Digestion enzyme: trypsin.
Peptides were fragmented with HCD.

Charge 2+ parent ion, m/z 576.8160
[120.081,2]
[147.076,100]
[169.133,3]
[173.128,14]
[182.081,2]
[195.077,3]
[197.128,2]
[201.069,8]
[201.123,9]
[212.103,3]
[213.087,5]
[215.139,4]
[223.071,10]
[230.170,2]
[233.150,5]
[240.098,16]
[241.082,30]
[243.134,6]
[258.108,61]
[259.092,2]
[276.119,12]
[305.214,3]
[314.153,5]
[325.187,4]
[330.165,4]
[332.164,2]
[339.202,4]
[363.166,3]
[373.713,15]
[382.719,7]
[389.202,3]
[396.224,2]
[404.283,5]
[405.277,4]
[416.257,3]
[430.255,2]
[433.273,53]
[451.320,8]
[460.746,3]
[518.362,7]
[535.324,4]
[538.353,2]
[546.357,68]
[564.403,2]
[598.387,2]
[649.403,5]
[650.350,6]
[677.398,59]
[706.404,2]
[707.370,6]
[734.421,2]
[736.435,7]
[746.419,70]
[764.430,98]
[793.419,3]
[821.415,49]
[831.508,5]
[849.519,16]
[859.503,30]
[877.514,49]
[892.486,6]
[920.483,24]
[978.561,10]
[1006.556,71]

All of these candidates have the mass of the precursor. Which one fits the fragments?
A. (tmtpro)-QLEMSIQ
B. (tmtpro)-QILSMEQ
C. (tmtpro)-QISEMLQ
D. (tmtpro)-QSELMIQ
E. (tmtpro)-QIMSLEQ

(tmtpro)-QIMSLEQ, option E. Matching b and y ions: 4 for A, 6 for B, 4 for C, 3 for D and 9 for E.

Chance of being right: 0.99
Annotated peaks:
- y1, 147.08
- int(SL-CO), 173.13
- int(SL), 201.12
- int(LE-CO), 215.14
- int(LE), 243.13
- y2-H2O, 258.11
- y2-NH3, 259.09
- y2, 276.12
- tag ion, 305.21
- int(IMS-H2O), 314.15
- int(SLE), 330.17
- int(IMS), 332.16
- y3, 389.20
- a1, 405.28
- b1, 433.27
- a2, 518.36
- b2, 546.36
- a3, 649.40
- b3, 677.40
- a4, 736.44
- b4-H2O, 746.42
- b4, 764.43
- a5, 849.52
- b5-H2O, 859.50
- b5, 877.51
- a6, 978.56
- b6, 1006.56